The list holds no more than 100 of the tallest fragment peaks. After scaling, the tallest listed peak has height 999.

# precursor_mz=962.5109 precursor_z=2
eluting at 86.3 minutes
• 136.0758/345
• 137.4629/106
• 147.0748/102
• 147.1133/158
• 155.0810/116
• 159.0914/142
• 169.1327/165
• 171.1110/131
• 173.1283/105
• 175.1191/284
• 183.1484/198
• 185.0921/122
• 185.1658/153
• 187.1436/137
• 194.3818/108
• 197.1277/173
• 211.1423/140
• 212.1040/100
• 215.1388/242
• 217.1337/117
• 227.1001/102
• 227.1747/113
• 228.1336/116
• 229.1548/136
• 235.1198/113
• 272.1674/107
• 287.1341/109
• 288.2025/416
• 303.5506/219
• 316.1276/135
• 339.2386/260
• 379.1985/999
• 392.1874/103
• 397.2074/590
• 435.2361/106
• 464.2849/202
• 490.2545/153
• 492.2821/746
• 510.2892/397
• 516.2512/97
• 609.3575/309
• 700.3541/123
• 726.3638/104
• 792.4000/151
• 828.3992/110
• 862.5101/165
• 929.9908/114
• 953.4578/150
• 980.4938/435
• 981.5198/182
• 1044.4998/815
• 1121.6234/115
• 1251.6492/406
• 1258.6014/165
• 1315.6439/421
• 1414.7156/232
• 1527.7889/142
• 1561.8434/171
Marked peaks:
147.1133 y1 +K
1044.4998 y8
1315.6439 y11 +GTL
1414.7156 y12 +V
1527.7889 y13 +I
397.2074 b4
510.2892 b5 +I
609.3575 b6 +V
1251.6492 y11-CH4SO
379.1985 b4-H2O
492.2821 b5-H2O
862.5101 b9-H2O
155.0810 a2
183.1484 int(LP-CO)
187.1436 int(LT-CO)
197.1277 int(LT-H2O)
211.1423 int(LP)
215.1388 int(LT)
136.0758 imm Y
Rank 1: [Gln->pyro-Glu]-QALTIVGTLPFTYM[Oxidation]LEK [90%]
Mods: cyclisation to pyroglutamate on the N-terminus and oxidation on M14
Chemical formula: C90H142N18O26S
Mass error: +0.5 ppm
Cleavages seen: 5 of 16
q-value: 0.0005
Protein match: Angiotensin-converting enzyme 2 (ACE2, Q58DD0)
Precursor neutral mass: 1923.007 Da

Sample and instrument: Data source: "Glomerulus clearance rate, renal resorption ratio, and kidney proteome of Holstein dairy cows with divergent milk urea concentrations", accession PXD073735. Source species: Bos taurus. The sample: strain: German Holstein; material: kidney cortex and medulla; medium: total mixed ration, 15% crude protein. Enzymatic digestion was performed using trypsin. Source instrument: Q Exactive HF.